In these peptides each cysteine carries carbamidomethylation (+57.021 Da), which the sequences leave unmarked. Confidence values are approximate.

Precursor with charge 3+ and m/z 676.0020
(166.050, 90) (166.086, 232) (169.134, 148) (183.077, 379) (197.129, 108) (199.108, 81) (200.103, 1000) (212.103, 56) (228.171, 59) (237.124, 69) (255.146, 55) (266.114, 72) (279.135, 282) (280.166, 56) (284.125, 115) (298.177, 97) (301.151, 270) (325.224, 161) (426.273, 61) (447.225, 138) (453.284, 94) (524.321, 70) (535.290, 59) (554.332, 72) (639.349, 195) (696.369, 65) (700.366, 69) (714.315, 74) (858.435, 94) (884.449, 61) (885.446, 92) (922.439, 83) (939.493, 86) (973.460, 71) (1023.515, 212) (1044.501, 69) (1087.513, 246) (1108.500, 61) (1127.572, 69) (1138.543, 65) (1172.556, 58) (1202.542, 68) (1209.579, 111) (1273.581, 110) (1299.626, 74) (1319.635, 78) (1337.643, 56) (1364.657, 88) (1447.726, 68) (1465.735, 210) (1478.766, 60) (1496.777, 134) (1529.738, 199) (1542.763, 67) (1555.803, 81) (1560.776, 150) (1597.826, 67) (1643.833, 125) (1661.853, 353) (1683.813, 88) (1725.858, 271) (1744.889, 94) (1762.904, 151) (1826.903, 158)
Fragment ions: 166.086 [y1] | 169.134 [internal PV-28] | 183.077 [b2-17] | 197.129 [internal PV] | 199.108 [internal TP] | 200.103 [b2] | 228.171 [internal VK] | 237.124 [y2] | 280.166 [internal TPV-18] | 284.125 [b3-17] | 298.177 [internal TPV] | 301.151 [b3] | 325.224 [internal PVK] | 426.273 [internal TPVK] | 453.284 [internal PVKQ] | 524.321 [internal PVKQA] | 535.290 [y5-64] | 639.349 [internal PVKQAD] | 714.315 [y6] | 922.439 [b18-17(2+)] | 939.493 [b9] | 1023.515 [y10-64] | 1087.513 [y10] | 1138.543 [y11-64] | 1202.542 [y11] | 1209.579 [y12-64] | 1273.581 [y12] | 1337.643 [y13-64] | 1465.735 [y14-64] | 1529.738 [y14] | 1555.803 [b15] | 1661.853 [y16-64] | 1725.858 [y16] | 1762.904 [y17-64] | 1826.903 [y17]
Candidate: AQTPVKQADGSTKDKM[+15.9949]SAF
Match probability: 99%
Could also be: nothing close
PTMs: oxidation on M16
Elemental formula: C85H140N24O31S
Theoretical neutral mass: 2024.9837 Da
Mass error: +0.2 ppm
Share of listed intensity explained: 69%
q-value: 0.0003
Organism: Caenorhabditis elegans
Neutral mass: 2024.984 Da
Stretches of unproven order: A1-Q2, P4-V5, K6-Q7, G10-K13, D14-K15, M16-S17

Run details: Taxon: Caenorhabditis elegans. Sample details: strain: syp-4::ha(ie29); gfp::cosa-1(meIs8); genotype: HA-tagged SYP-4, GFP-tagged COSA-1; material: meiotic nuclei from germline; time: young adult (48 hours after L1); medium: peptone-enriched nematode growth medium with E. coli OP50; treatment: bait: anti-HA antibody (SYP-4::HA); extract: anti-HA immunoprecipitation, in-gel digestion. Protease: chymotrypsin.